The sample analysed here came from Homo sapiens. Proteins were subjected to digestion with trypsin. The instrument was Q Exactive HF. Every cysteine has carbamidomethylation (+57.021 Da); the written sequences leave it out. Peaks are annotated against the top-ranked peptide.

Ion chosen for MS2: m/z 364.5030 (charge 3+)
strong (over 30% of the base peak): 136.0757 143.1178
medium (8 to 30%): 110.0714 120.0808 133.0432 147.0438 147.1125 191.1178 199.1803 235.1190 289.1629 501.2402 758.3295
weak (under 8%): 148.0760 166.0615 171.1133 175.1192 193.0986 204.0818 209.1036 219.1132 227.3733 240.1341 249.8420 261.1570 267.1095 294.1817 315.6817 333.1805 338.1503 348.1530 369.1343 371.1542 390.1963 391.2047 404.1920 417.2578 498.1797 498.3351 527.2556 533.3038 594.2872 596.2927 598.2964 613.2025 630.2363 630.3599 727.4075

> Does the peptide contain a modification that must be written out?
Modifications to report: none.

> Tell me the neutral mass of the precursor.
Multiplying (m/z − 1.00728) by 3 gives a neutral mass of 1090.487 Da.

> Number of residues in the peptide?
Number of residues: 9.

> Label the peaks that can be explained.
y1 +K at 147.1125, y2 +N at 261.1570, y3 +E at 390.1963, y4 +H at 527.2556, y5 +A at 598.2964, y6 +C at 758.3295, y6-NH3^2 at 371.1542, a2 at 193.0986, int(GI-CO) at 143.1178, int(GI) at 171.1133, int(AH) at 209.1036, int(HE) at 267.1095, int(CAH) at 369.1343, int(CAHE) at 498.1797, immonium H at 110.0714, immonium C(cam) at 133.0432, immonium Y at 136.0757

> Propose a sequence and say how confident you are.
YGICAHENK (confidence 0.99)

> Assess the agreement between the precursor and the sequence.
The theoretical value, m/z 364.5028, yields a relative error of +0.5 ppm.

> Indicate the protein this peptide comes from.
Palmitoyltransferase ZDHHC13 (ZDHHC13, Q8IUH4), residues 25 to 33.